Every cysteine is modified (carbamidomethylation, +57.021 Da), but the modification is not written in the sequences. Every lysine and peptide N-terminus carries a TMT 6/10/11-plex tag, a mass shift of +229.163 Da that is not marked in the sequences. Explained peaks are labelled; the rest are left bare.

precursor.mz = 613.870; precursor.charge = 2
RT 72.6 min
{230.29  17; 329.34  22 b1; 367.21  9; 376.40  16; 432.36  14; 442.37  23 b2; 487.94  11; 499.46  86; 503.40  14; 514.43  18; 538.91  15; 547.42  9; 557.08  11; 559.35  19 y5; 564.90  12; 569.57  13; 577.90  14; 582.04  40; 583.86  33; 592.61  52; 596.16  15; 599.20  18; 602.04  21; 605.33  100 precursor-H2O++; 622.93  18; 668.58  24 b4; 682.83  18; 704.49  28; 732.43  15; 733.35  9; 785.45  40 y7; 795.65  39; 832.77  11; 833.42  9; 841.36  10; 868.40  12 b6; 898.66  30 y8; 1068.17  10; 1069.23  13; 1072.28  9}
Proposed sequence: VLPEVTPSR
Confidence: very strong, 98%
Modified residues: only the fixed ones
Chemical formula: C52[13C]4H96N13[15N]O16
Share of listed intensity explained: 30%
Bonds covered: 4 of 8
From protein: E3 ubiquitin-protein ligase MYCBP2 (MYCBP2, O75592)
Protein's organism: Homo sapiens

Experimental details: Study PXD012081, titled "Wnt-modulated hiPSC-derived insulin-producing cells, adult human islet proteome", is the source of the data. Taxon: Homo sapiens. Conditions of this sample: run type: fraction series; material: hiPSC-derived pancreatic endocrine cells and adult pancreatic islets (mixed in TMT pool); extract: basic pH reversed-phase peptide fraction. Enzymatic digestion was performed using trypsin. Instrument: Orbitrap Fusion (fragmentation by CID). The fragment scans are low resolution (about ±0.5 m/z).